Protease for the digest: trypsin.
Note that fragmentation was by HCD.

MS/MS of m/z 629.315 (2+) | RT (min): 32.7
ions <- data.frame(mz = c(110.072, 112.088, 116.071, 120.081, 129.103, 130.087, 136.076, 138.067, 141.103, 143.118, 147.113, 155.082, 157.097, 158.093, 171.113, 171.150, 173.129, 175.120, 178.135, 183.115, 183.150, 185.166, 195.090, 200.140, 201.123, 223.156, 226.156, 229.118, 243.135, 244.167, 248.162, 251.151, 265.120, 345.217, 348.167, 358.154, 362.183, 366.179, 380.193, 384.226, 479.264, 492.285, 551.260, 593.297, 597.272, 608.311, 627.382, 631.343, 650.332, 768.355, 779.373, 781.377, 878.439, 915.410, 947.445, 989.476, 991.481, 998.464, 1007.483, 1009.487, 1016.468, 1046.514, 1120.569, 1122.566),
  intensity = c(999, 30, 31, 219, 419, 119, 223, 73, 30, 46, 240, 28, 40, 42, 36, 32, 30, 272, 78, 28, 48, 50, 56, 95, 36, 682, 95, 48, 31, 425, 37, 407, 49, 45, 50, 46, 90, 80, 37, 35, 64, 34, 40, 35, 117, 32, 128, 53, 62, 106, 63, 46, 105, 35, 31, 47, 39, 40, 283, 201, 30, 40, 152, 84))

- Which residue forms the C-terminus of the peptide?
  R, that is, arginine.

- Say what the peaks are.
  175.120 y1 | 551.260 y5 | 650.332 y6 | 779.373 y7 | 878.439 y8 | 1007.483 y9 | 1120.569 y10 | 251.151 b2 | 380.193 b3 | 479.264 b4 | 608.311 b5 | 158.093 y1-NH3 | 989.476 y9-H2O | 362.183 b3-H2O | 223.156 a2 | 129.103 int(VG-CO) | 157.097 int(VG) | 201.123 int(EV-CO) | 229.118 int(EV) | 243.135 int(LE) | 110.072 imm H | 112.088 imm R-NH3 | 120.081 imm F

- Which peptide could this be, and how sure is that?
    HLEVEVGGFDR: 99%